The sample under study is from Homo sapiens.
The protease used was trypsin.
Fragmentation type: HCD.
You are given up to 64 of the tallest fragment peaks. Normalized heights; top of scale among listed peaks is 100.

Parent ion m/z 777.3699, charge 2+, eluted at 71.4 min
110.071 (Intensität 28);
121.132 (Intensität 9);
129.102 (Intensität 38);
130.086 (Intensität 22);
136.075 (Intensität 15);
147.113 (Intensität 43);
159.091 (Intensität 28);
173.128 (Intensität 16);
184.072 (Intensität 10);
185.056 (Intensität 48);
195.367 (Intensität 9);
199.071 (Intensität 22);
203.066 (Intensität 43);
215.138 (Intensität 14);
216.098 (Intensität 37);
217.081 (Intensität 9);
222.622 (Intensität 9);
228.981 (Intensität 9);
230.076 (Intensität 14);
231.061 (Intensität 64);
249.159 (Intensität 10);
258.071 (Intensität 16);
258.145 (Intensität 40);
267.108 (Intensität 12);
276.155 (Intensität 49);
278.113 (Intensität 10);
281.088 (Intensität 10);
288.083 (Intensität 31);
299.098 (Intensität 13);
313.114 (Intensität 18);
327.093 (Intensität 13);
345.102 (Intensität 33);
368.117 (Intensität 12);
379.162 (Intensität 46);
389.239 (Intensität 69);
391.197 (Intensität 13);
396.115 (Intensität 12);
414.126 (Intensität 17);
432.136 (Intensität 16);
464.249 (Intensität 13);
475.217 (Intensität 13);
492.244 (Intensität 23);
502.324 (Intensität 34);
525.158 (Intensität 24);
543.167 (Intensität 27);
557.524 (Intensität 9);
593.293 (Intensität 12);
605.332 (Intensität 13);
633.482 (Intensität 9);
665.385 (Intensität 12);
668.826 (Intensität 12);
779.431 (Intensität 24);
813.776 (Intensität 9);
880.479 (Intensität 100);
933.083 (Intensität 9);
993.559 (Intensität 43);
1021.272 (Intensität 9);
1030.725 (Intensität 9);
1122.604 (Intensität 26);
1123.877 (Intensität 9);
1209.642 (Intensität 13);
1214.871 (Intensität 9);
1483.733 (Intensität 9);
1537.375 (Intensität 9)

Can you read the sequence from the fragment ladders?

With m/z 777.3699 and charge 2+, the precursor has a neutral mass of 1552.725 Da.

y ions in order from the C-terminus, measured from water plus a proton (19.018):
y1 147.113: +128.095 = K
y2 276.155: +129.042 = E
y3 389.239: +113.084 = L/I
y4 502.324: +113.085 = L/I
y5 665.385: +163.061 = Y
y6 779.431: +114.046 = N
y7 880.479: +101.048 = T
y8 993.559: +113.080 = L/I
y9 1122.604: +129.045 = E
y10 1209.642: +87.038 = S
Whole peptide (MH+) minus the last y ion: 344.09 = a gap, not read here

b ladder (N-terminus first), start = proton (1.007):
b2 231.061: +230.054 = maybe D + D
b3 288.083: +57.022 = G
b4 345.102: +57.019 = G
b5 432.136: +87.034 = S

These steps get as far as <gap 230.054>GGSELTNYLLEK, leaving the gaps open. Read L as L or I.

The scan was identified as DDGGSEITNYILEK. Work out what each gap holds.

Gap 230.054 -> DD (230.054)
Peptide mass: 1552.726 Da (calculated).

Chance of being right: 99%
Ion assignments:
- 129.10: y(1)-H2O+
- 130.09: y(1)-NH3+
- 136.08: immonium Y
- 147.11: y(1)+
- 199.07: internal SE-H2O
- 203.07: a(2)+
- 215.14: internal IT
- 216.10: internal TN
- 217.08: internal SE
- 230.08: internal DGG
- 231.06: b(2)+
- 258.15: y(2)-H2O+
- 276.16: y(2)+
- 278.11: internal NY
- 288.08: b(3)+
- 327.09: b(4)-H2O+
- 345.10: b(4)+
- 379.16: internal TNY
- 389.24: y(3)+
- 391.20: internal NYI
- 414.13: b(5)-H2O+
- 432.14: b(5)+
- 492.24: internal ITNY
- 502.32: y(4)+
- 543.17: b(6)-H2O+
- 665.39: y(5)+
- 779.43: y(6)+
- 880.48: y(7)+
- 993.56: y(8)+
- 1122.60: y(9)+
- 1209.64: y(10)+